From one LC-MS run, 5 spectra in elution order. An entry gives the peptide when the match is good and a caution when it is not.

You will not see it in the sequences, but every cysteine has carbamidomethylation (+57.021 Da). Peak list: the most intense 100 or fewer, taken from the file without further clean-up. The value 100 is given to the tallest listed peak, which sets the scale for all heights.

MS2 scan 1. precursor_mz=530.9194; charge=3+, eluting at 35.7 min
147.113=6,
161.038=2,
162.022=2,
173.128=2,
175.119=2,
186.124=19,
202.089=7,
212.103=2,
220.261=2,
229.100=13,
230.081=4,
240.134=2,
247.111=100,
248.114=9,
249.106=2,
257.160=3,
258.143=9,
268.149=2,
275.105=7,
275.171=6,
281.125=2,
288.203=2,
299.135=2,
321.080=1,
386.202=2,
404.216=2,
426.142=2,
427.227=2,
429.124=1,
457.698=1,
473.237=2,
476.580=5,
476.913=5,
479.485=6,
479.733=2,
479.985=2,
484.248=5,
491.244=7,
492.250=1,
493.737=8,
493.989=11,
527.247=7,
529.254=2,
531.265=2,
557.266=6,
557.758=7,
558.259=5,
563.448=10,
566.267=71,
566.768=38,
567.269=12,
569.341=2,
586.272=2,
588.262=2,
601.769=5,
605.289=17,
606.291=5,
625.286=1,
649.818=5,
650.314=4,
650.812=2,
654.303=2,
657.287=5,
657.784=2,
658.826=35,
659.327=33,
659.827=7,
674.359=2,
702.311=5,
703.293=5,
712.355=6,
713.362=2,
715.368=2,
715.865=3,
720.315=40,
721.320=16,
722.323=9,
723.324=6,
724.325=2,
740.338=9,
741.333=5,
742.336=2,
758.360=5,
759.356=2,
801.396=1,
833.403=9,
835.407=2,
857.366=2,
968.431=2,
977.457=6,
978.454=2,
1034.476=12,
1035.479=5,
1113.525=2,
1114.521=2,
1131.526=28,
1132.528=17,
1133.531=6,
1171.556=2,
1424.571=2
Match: CIGKPGGSLDNSEQK isolated at M+1
Certainty: probable
Backbone bonds with an ion: 12 of 14
Labelled peaks: y1+ at 147.11; int GK at 186.12; int PGG at 212.10; y2-H2O+ at 257.16; y2-NH3+ at 258.14; y2+ at 275.17; int PGGS at 299.14; y3-H2O+ at 386.20; y3+ at 404.22; y4-H2O+ at 473.24; y4+ at 491.24; y4+ iso1 at 492.25; int PGGSLD at 527.25; y11-H2O++ at 557.27; y11-NH3++ at 557.76; y11-NH3++ iso1 at 558.26; y11++ at 566.27; y11++ iso1 at 566.77; y11++ iso2 at 567.27; y5-NH3+ at 588.26; y5+ at 605.29; y5+ iso1 at 606.29; y13-H2O++ at 649.82; y13-H2O++ iso1 at 650.31; y13-H2O++ iso2 at 650.81; y13++ at 658.83; y13++ iso1 at 659.33; y13++ iso2 at 659.83; y6-H2O+ at 702.31; y6-NH3+ at 703.29; y14++ at 715.37; y14++ iso1 at 715.87; y6+ at 720.32; y6+ iso1 at 721.32; y6+ iso2 at 722.32; y6+ iso3 at 723.32; b8-NH3+ at 740.34; y7+ at 833.40; y9+ at 977.46; y9+ iso1 at 978.45; y10+ at 1034.48; y10+ iso1 at 1035.48; y11-H2O+ at 1113.53; y11-H2O+ iso1 at 1114.52; y11+ at 1131.53; y11+ iso1 at 1132.53; y11+ iso2 at 1133.53

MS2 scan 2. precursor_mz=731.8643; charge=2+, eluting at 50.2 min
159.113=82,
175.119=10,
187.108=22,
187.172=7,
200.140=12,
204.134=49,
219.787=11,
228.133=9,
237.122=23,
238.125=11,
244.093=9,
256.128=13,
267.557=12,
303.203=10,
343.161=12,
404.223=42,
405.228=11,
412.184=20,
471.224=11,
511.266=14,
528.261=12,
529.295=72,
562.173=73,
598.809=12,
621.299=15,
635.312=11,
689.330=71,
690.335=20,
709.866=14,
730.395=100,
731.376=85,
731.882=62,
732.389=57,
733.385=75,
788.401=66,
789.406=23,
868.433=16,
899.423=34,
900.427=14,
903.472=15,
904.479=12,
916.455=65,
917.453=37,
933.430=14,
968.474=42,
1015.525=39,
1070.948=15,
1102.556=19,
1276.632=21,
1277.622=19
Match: SVSSSVQVCPEVGK
Certainty: secure
Backbone bonds with an ion: 9 of 13
Labelled peaks: a2+ at 159.11; b2+ at 187.11; int VQ-CO at 200.14; y2+ at 204.13; int VQ at 228.13; b3-H2O+ at 256.13; y3+ at 303.20; b4-H2O+ at 343.16; y5+ at 529.30; y6+ at 689.33; y6+ iso1 at 690.34; y7+ at 788.40; y7+ iso1 at 789.41; y8-NH3+ at 899.42; y8-NH3+ iso1 at 900.43; y8+ at 916.46; y8+ iso1 at 917.45; y9+ at 1015.53; y10+ at 1102.56; y12+ at 1276.63

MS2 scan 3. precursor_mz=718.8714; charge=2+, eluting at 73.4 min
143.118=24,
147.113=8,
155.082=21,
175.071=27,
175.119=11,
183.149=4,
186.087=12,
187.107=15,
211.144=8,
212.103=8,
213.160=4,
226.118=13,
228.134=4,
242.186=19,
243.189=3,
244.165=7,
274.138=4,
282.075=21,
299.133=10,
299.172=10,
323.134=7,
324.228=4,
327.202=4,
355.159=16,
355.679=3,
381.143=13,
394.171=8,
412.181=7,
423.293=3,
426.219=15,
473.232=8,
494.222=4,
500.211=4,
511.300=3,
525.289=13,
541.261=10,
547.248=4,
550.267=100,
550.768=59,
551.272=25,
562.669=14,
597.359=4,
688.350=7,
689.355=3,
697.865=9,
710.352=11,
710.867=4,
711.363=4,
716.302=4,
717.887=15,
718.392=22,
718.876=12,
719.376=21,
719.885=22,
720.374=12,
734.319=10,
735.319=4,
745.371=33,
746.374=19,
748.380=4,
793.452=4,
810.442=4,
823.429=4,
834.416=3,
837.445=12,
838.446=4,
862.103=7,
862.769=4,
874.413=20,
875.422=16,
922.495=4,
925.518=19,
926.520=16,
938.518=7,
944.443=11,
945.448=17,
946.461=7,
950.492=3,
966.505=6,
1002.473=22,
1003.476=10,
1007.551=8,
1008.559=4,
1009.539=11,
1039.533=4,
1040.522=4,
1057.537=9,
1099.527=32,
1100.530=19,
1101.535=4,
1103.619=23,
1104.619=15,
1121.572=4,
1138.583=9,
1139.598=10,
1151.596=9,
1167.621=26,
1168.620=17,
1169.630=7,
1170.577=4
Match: (pyro)-QLLPGAEGYVGGHR
Certainty: secure
Backbone bonds with an ion: 9 of 13
Labelled peaks: y1+ at 175.12; int PGA at 226.12; int LLP at 324.23; int PGAE at 355.16; int PGAEG at 412.18; y4+ at 426.22; y9++ at 473.23; y5+ at 525.29; y11-H2O++ at 541.26; y11++ at 550.27; y11++ iso1 at 550.77; y11++ iso2 at 551.27; y6+ at 688.35; y6+ iso1 at 689.36; p-NH3++ at 710.35; y7+ at 745.37; y7+ iso1 at 746.37; y8+ at 874.41; y8+ iso1 at 875.42; y9+ at 945.45; y10+ at 1002.47; y10+ iso1 at 1003.48; y11+ at 1099.53; y11+ iso1 at 1100.53; y11+ iso2 at 1101.54

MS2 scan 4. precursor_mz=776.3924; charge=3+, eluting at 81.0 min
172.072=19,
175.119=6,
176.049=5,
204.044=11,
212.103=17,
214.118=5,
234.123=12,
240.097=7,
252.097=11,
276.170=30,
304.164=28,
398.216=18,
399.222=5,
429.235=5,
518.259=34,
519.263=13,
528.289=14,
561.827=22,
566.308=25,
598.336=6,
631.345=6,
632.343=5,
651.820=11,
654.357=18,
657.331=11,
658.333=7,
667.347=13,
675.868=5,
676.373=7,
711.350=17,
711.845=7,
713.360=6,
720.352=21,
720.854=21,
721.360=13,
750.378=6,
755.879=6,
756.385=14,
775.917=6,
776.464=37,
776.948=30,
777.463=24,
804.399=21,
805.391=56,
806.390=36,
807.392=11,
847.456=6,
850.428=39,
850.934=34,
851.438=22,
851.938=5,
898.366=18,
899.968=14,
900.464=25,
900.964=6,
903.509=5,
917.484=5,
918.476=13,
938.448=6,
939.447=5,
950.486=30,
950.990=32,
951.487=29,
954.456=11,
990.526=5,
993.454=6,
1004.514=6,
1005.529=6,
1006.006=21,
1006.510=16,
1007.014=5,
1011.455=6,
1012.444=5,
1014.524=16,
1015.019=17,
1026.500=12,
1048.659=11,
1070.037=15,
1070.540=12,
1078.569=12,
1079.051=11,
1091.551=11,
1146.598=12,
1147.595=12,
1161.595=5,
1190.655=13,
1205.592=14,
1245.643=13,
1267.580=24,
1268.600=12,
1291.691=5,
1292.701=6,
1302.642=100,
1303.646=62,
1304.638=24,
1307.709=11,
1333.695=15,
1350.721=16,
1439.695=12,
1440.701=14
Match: (carb)-QQQTVFIHPNSSLFEQQPR
Certainty: secure
Backbone bonds with an ion: 15 of 18
Labelled peaks: b1+ at 172.07; y1+ at 175.12; int FIH at 398.22; int FIH iso1 at 399.22; int LFEQ at 518.26; int LFEQ iso1 at 519.26; y4+ at 528.29; y11++ at 651.82; y5+ at 657.33; y5+ iso1 at 658.33; y12-H2O++ at 711.35; y12-H2O++ iso1 at 711.85; y12++ at 720.35; y12++ iso1 at 720.85; y12++ iso2 at 721.36; y6+ at 804.40; y14++ at 850.43; y14++ iso1 at 850.93; y14++ iso2 at 851.44; y14++ iso3 at 851.94; y15++ at 899.97; y7-NH3+ at 900.46; y7+ at 917.48; y16++ at 950.49; y16++ iso1 at 950.99; y16++ iso2 at 951.49; y8+ at 1004.51; y17-NH3++ at 1006.01; y17-NH3++ iso1 at 1006.51; y17-NH3++ iso2 at 1007.01; y17++ at 1014.52; y17++ iso1 at 1015.02; y18-NH3++ at 1070.04; y18-NH3++ iso1 at 1070.54; y9+ at 1091.55; y10+ at 1205.59; y11+ at 1302.64; y11+ iso1 at 1303.65; y11+ iso2 at 1304.64; y12+ at 1439.70; y12+ iso1 at 1440.70

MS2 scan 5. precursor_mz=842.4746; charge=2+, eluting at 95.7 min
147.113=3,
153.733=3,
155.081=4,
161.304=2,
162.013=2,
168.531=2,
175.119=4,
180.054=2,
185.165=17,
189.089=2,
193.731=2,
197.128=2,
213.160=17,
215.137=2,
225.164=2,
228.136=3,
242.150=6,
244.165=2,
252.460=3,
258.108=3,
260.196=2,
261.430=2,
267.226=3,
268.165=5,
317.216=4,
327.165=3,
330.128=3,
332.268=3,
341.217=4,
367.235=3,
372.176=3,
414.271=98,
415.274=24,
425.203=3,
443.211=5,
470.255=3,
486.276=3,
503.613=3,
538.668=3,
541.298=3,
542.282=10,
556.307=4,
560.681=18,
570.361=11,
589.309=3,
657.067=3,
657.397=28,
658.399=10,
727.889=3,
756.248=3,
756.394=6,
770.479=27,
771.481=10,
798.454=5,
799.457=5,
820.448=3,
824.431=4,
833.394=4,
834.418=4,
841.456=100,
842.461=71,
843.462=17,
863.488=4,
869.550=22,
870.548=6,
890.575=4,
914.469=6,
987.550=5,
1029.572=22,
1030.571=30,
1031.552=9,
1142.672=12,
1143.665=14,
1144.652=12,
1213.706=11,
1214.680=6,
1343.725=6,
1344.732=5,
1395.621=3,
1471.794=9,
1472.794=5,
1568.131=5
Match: VLQ(deam)EALCVISGVPGLK
Certainty: favoured
Lower-ranked matches: VLQEALCVISGVPGLK isolated at M+1 - outside chance
Labelled peaks, taking the likeliest candidate: y1+ at 147.11; int PG at 155.08; a2+ at 185.17; int VP at 197.13; b2+ at 213.16; y2+ at 260.20; int PGL at 268.17; y3+ at 317.22; int Q(deam)EA at 330.13; int VPGL at 367.24; int LQ(deam)E at 372.18; y4+ at 414.27; y4+ iso1 at 415.27; int LQ(deam)EA at 443.21; int LCVI at 486.28; b5+ at 542.28; y6+ at 570.36; y7+ at 657.40; y7+ iso1 at 658.40; y14-NH3++ at 727.89; y8+ at 770.48; y8+ iso1 at 771.48; y9+ at 869.55; y9+ iso1 at 870.55; b8+ at 914.47; y10+ at 1029.57; y11+ at 1142.67; y11+ iso1 at 1143.67; y12+ at 1213.71; y14+ at 1471.79; y14+ iso1 at 1472.79

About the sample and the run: The origin of the sample is Homo sapiens. The sample: strain: NB4; material: cells; medium: RPMI-1640; method: label-free nanoLC-MS/MS, Q Exactive, Top10 HCD. Proteolysis was carried out with trypsin. Fragment ions were generated by HCD.